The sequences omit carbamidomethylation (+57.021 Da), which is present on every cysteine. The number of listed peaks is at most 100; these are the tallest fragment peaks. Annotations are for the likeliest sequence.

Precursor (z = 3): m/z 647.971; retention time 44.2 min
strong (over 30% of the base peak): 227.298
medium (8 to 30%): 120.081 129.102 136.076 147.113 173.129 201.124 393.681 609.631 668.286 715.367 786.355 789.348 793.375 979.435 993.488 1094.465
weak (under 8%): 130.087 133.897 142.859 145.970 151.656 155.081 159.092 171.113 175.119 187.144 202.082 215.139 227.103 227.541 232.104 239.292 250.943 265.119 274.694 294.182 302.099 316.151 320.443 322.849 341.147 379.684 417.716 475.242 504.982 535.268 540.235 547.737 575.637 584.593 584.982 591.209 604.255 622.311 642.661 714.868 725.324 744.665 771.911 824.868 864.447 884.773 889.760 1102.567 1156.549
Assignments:
imm. F 120.081
y(1)-H2O 129.102
y(1)-NH3 130.087
imm. Y 136.076
y(1) 147.113
y(2) 294.182
b(6) 2+ 393.681
b(9) 2+ 604.255
y(14) 3+ 609.631
b(10) 2+ 668.286
b(6) 786.355
b(12) 2+ 789.348
b(13) 2+ 824.868
y(7) 864.447
y(8) 993.488
y(9) 1156.549
Peptide: N[Deamidated]FRTEHYEEQIEAFK (confidence 90%)
Modifications: deamidation on N1
Molecular formula: C87H124N22O29
Cleavages seen: 9 of 14
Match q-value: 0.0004
Precursor neutral mass: 1940.891 Da
Order not fixed by the main ion series: F2-H6, I11-E12

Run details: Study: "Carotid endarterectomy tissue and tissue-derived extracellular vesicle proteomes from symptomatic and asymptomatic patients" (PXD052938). Organism of origin: Homo sapiens. The peptides come from proteins digested with trypsin. The instrument in this experiment was Orbitrap Exploris 480; ions were fragmented by HCD.